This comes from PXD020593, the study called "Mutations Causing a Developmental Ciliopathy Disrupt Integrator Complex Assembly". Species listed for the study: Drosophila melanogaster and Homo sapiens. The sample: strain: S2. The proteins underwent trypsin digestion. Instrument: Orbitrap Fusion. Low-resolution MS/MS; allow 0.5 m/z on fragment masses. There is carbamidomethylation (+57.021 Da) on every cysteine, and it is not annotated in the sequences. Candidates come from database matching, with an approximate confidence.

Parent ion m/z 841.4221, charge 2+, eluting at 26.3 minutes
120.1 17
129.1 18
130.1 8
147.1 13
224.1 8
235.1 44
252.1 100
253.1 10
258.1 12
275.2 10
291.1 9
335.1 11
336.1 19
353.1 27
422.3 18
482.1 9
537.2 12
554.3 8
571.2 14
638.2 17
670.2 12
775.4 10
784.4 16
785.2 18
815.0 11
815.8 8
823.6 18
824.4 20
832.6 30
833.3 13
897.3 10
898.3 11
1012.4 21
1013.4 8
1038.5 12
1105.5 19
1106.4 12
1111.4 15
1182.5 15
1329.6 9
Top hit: NHTFAVNLFTDFQK [confident, 99%]
Formula: C78H112N20O22
Taxon: Drosophila melanogaster
Precursor neutral mass: 1680.830 Da
Residues whose order the peaks leave open: N1-H2
Marked peaks: 120.1 (imm(F)), 129.1 (y1-H2O), 147.1 (y1), 224.1 (a2), 235.1 (b2-NH3), 252.1 (b2), 258.1 (y2-NH3), 275.2 (y2), 335.1 (b3-H2O), 336.1 (b3-NH3), 353.1 (b3), 422.3 (y3), 482.1 (b4-H2O), 537.2 (y4), 554.3 (b5-NH3), 571.2 (b5), 638.2 (y5), 670.2 (b6), 775.4 (y13-H2O++), 784.4 (b7), 785.2 (y6), 832.6 (prec-H2O++), 897.3 (b8), 898.3 (y7), 1012.4 (y8), 1013.4 (y8 iso1), 1111.4 (y9), 1182.5 (y10), 1329.6 (y11)